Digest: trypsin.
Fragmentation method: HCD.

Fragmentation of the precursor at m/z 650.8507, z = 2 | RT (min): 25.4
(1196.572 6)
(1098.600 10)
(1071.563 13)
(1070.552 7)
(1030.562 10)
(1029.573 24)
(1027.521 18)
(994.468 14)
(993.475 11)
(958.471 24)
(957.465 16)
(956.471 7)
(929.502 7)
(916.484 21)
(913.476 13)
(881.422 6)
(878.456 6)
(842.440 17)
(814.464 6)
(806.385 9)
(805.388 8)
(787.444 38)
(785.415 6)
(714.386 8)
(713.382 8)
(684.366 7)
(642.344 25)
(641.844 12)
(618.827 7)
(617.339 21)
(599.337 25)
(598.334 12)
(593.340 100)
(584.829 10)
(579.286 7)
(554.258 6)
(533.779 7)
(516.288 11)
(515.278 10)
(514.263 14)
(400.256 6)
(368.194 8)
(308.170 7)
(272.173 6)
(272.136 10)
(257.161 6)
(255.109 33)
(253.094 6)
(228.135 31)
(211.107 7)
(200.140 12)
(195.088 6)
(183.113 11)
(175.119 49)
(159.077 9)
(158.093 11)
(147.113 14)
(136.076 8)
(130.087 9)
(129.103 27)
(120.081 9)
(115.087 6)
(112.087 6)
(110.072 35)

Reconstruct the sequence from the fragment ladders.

From precursor m/z 650.8507 and charge 2+, the neutral mass comes to 1299.687 Da.

Starting from water plus a proton (19.018), the y series reads from the C-terminus:
y1 175.119: +156.101 = R
y 516.288: +341.169 = an open gap
y 617.339: +101.051 = T
y 787.444: +170.105 = a gap consistent with A + V, or G + L/I
y 916.484: +129.040 = E
y 1029.573: +113.089 = L/I
Step from the last y ion to MH+: 271.12 = a gap consistent with D + R

b series read N-terminus first; origin at a proton (1.007):
b2 272.136: +271.129 = a gap consistent with D + R
b4 514.263: +242.127 = a gap consistent with E + L/I, or K + N
b6 684.366: +170.103 = a gap consistent with A + V, or G + L/I
b7 785.415: +101.049 = T
b8 842.440: +57.025 = G
b9 913.476: +71.036 = A
b10 1027.521: +114.045 = N
Between the last b ion and the whole peptide (MH+ - H2O): 255.16 = a gap consistent with R + V

Across the two ladders, b 1027.521 to the complement of y 175.119: 99.06 = V

Combined: [gap 271.129]LE[gap 170.103]TGANVR. These steps give only the mass of each gap. Read L as L or I.

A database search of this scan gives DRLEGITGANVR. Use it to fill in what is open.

271.129 = DR (calculated 271.128)
170.103 = GI (calculated 170.106)
Calculated mass 1299.690 Da; observed 1299.687 Da.

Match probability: 99%
Ion assignments: 112.087 is imm. R-NH3; 158.093 is y1-NH3; 159.077 is TG internal; 175.119 is y1; 255.109 is b2-NH3; 257.161 is y2-NH3; 272.136 is b2; 368.194 is b3-NH3; 514.263 is b4; 516.288 is y5; 554.258 is b5-NH3; 584.829 is y11-NH3^2; 593.340 is y11^2; 617.339 is y6; 641.844 is parent-H2O^2; 642.344 is parent-NH3^2; 684.366 is b6; 785.415 is b7; 787.444 is y8; 842.440 is b8; 913.476 is b9; 916.484 is y9; 1027.521 is b10; 1029.573 is y10